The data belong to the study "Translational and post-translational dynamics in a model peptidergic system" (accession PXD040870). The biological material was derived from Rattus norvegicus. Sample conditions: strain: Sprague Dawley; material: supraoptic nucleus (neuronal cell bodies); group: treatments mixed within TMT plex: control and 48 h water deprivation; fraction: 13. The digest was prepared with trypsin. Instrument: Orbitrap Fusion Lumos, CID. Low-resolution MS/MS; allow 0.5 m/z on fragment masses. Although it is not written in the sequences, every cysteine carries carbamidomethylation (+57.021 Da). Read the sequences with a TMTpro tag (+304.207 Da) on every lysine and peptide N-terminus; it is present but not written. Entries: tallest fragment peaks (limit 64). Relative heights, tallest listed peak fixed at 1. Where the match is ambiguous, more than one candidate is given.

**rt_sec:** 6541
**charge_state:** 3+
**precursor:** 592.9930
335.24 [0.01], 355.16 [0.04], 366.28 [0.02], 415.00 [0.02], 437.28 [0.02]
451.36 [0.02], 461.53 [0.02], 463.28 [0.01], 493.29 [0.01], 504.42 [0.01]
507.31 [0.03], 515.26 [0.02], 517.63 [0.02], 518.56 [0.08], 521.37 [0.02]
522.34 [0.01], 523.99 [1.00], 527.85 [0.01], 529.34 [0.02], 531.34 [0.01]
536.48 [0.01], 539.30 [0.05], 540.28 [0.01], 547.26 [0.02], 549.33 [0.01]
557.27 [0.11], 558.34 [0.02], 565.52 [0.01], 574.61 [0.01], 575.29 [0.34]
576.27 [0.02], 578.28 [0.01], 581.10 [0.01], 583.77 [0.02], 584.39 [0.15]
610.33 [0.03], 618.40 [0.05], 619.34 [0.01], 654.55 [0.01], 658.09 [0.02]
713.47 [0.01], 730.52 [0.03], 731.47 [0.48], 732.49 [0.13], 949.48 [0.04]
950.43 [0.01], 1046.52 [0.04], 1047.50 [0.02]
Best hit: IEALPPELFQCR
Est. probability: 99%
Other candidates: none
Chemical formula: C74[13C]7H130N18[15N]2O22S
Precursor error: +0.4 ppm
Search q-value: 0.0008
Protein match: Volume-regulated anion channel subunit LRRC8A (Lrrc8a, Q4V8I7)
Protein positions: 720-731
Species: Rattus norvegicus
Precursor neutral mass: 1775.957 Da
Residues whose order the peaks leave open: I1-A3, P6-L8, F9-R12
Matched peaks:
y8(2+)	523.99
b4	731.47
b8-H2O(2+)	575.29
b8(2+)	584.39
b4 isotope	732.49
b3	618.40
y7	949.48
y8	1046.52
y4	610.33
y8 isotope	1047.50
y7 isotope	950.43
b3 isotope	619.34